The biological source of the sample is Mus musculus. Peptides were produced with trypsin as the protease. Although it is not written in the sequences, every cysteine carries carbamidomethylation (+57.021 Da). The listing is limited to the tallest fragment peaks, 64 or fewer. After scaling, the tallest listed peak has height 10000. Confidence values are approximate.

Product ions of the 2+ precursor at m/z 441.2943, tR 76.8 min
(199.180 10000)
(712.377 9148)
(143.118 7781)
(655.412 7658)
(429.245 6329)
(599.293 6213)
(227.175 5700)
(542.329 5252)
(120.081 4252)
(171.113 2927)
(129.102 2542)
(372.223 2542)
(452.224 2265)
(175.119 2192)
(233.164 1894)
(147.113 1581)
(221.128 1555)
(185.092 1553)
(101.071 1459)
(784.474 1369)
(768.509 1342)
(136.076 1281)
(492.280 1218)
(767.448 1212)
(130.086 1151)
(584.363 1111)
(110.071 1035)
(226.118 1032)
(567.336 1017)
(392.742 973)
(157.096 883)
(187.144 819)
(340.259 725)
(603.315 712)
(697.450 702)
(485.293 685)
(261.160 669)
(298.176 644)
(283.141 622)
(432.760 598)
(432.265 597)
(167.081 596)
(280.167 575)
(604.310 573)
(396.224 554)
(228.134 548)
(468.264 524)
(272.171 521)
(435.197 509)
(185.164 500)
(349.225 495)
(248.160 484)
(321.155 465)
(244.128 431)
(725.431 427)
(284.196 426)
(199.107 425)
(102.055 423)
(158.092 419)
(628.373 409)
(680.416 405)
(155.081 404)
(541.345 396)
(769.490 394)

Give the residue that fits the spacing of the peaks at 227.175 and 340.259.
Difference 113.084, in line with leucine or isoleucine (L/I) (residue mass 113.084).

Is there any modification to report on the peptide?
No modification to report.

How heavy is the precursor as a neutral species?
(m/z − 1.00728) × 2 = 880.574 Da.

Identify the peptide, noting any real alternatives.
1) LLIIGPQK, 99%

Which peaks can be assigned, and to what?
ion	m/z
imm Q	101.071
y1-H2O	129.102
y1-NH3	130.086
y1	147.113
a2	199.180
b2	227.175
internal-GPQ	283.141
internal-IIG	284.196
b3	340.259
y3	372.223
internal-IGPQ	396.224
y4	429.245
y5	542.329
y6	655.412

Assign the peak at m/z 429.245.
m/z 429.245 is due to y4, that is, the last 4 residues (GPQK), charge 1+.

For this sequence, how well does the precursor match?
Referenced to the computed m/z of 441.2946, the error is -0.6 ppm.

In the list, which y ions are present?
y1, y3, y4, y5 and y6.